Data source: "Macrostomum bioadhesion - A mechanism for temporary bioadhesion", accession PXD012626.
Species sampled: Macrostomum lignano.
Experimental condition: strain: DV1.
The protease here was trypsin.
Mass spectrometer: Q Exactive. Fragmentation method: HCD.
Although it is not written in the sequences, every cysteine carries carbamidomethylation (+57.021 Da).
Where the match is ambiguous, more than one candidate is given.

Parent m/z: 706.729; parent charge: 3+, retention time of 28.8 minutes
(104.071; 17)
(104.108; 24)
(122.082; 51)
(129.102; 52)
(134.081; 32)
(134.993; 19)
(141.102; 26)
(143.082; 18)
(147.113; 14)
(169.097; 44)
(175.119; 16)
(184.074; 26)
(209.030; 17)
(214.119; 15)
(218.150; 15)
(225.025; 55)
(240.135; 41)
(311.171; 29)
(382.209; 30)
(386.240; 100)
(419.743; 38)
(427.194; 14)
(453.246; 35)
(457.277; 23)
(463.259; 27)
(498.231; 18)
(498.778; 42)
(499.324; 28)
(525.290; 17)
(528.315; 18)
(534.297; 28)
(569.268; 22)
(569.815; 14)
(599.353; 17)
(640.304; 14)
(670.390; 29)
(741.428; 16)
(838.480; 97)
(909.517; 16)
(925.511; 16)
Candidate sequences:
1. KLASVPSGGGAAAAAAPAAAAAPAAK (99%)
Modifications: none; Elemental formula: C92H156N28O29; Cleavages seen: 15 of 25; Protein: Large ribosomal subunit protein P2 (BOX15_Mlig024093g1, A0A267EPU5); Protein positions: 81-106; Species: Macrostomum lignano; Observed mass: 2117.165 Da
Identified fragments: 129.10 y1-18 | 141.10 AP-28 internal | 143.08 AA internal | 147.11 y1 | 169.10 AP internal | 214.12 AAA internal | 218.15 y2 | 240.14 AAP internal | 311.17 AAAP internal | 382.21 PAAAA internal | 386.24 y4 | 419.74 y10^2 | 427.19 PSGGGA internal | 453.25 PAAAAA internal | 457.28 y5 | 463.26 b11^2 | 498.78 b12^2 | 499.32 b5 | 525.29 b13-18^2 | 528.32 y6 | 534.30 b13^2 | 569.82 b14^2 | 599.35 y7 | 670.39 y8 | 741.43 y9 | 838.48 y10 | 909.52 y11 | 925.51 b11